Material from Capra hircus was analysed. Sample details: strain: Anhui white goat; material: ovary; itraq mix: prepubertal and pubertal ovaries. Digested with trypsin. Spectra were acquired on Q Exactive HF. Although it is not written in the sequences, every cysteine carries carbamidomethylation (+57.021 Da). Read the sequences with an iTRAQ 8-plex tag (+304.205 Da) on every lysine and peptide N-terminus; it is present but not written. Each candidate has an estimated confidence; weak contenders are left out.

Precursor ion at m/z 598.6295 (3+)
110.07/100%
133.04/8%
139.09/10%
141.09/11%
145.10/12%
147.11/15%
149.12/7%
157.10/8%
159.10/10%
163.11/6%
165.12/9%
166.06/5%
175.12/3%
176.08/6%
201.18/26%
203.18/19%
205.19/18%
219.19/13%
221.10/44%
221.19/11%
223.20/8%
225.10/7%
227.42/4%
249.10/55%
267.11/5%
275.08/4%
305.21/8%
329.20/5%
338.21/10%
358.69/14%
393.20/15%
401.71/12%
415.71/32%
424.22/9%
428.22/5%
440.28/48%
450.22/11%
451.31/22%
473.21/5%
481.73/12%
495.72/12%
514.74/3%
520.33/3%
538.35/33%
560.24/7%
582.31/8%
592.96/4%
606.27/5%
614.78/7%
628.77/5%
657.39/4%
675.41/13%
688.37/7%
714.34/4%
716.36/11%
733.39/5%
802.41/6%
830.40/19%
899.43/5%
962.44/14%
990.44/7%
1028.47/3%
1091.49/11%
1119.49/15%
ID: not identified